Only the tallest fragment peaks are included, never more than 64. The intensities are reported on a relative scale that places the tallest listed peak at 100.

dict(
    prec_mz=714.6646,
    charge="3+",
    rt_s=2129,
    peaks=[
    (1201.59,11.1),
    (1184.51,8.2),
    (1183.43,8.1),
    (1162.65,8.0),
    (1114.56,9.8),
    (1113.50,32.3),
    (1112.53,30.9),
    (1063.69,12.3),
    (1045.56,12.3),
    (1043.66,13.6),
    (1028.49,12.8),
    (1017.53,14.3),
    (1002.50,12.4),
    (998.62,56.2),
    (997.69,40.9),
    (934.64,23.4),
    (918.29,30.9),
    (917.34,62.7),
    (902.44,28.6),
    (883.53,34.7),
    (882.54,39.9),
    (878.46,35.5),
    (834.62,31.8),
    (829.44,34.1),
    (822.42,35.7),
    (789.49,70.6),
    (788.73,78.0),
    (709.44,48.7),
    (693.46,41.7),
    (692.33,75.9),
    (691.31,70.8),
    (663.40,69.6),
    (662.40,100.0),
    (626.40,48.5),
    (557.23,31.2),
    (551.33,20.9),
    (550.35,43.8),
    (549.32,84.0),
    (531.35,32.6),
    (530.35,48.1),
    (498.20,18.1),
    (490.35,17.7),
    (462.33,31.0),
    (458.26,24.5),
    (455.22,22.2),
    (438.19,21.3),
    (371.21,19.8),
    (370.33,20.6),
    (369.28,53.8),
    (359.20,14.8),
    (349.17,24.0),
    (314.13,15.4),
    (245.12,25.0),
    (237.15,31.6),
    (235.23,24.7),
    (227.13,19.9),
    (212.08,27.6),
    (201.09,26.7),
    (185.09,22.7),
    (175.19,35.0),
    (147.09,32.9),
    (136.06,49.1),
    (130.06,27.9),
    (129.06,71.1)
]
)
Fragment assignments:
ion	m/z
y6	662.40
y5	549.32
b7	691.31
imm. Y	136.06
y9	997.69
y8	882.54
y1	175.19
y10^2	557.23
y4	462.33
y10	1112.53
b9	902.44
y2-NH3	245.12
y3	349.17
Top candidate: KTSMDGAPNQDDGYLSLSSR, confident
Mods: none
Elemental formula: C87H140N26O35S
Monoisotopic mass: 2140.9695 Da
Mass error: +1.1 ppm
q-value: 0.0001
Protein's organism: Mus musculus
Order not fixed by the main ion series: K1-A7, P8-N9, G13-Y14

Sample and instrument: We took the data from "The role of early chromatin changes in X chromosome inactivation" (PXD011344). The sample derives from Mus musculus. Conditions of this sample: strain: TX1072 female embryonic stem cell line or derived clone; material: embryonic stem cell nuclear extract; extract: anti-FLAG immunoprecipitation, on-bead digest. The peptides come from proteins digested with trypsin. Which instrument and fragmentation? Orbitrap Fusion and HCD. Expect fragment mass errors of up to 0.5 m/z.